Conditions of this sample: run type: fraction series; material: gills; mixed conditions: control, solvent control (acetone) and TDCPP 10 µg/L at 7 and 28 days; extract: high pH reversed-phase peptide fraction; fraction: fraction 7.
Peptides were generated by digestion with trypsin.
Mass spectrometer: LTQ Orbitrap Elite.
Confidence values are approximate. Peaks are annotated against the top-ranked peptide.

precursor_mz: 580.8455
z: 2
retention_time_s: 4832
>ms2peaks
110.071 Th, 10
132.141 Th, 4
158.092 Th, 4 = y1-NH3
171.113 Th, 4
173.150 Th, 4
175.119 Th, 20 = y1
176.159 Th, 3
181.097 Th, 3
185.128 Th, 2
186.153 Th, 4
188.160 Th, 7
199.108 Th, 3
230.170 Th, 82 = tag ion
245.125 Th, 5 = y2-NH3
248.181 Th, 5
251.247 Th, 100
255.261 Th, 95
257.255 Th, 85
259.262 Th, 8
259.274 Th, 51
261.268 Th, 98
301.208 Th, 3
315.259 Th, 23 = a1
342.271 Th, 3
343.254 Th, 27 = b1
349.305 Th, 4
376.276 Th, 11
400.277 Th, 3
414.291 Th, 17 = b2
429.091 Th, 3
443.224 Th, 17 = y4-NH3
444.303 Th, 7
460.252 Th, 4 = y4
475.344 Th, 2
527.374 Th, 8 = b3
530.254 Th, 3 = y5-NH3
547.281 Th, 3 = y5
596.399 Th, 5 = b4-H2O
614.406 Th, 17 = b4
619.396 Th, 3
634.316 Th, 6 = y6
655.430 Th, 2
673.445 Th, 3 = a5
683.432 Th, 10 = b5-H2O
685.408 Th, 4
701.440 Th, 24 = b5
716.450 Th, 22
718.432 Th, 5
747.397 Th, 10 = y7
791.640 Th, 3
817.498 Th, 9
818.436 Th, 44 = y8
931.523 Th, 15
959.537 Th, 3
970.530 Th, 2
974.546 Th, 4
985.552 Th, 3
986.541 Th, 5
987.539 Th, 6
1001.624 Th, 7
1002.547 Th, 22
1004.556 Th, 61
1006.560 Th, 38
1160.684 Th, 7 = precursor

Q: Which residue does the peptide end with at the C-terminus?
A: R, that is, arginine.

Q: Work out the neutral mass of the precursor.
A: The m/z less the proton mass (1.00728), all multiplied by 2, is 1159.676 Da.

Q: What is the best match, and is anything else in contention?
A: (tmt)-IALSSPTSR [99%]